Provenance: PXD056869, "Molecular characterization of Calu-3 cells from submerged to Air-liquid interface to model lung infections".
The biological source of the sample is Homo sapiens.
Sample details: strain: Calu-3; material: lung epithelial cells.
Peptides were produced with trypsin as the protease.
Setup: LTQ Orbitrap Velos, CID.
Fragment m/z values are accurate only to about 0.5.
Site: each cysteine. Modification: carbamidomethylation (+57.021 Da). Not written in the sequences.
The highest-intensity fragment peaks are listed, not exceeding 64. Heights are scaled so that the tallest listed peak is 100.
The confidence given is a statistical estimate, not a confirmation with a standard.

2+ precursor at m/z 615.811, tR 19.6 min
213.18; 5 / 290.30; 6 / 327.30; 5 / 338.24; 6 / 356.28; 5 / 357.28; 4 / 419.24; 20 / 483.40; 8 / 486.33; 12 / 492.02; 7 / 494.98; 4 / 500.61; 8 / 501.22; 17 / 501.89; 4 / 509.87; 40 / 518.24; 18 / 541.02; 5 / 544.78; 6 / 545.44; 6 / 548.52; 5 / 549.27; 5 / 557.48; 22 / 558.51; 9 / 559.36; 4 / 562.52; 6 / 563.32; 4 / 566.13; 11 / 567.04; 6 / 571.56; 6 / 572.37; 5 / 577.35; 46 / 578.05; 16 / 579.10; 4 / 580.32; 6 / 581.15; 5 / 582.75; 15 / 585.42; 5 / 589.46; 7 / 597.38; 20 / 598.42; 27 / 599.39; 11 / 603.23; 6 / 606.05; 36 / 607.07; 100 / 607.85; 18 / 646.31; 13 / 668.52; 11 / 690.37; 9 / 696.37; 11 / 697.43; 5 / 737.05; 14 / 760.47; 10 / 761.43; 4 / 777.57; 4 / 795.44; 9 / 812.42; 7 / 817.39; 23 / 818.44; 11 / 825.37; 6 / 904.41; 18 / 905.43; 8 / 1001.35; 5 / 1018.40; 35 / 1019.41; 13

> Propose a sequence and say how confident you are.
  VINSGNGAVEDR (high)

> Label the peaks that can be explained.
- b2, 213.18
- b3, 327.30
- y3, 419.24
- y4-17, 501.22
- y10^2+, 509.87
- y4, 518.24
- b6, 585.42
- parent-18^2+, 607.07
- y6, 646.31
- b8-17, 696.37
- b8-17 iso1, 697.43
- y7, 760.47
- y7 iso1, 761.43
- b9-17, 795.44
- b9, 812.42
- y8, 817.39
- y8 iso1, 818.44
- y9, 904.41
- y9 iso1, 905.43
- y10-17, 1001.35
- y10, 1018.40
- y10 iso1, 1019.41

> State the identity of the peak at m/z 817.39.
Assignment for m/z 817.39: y8, i.e. the last 8 residues (GNGAVEDR), charge 1+.

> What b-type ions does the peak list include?
b2, b3, b6 and b9.

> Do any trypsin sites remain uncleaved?
Zero missed sites.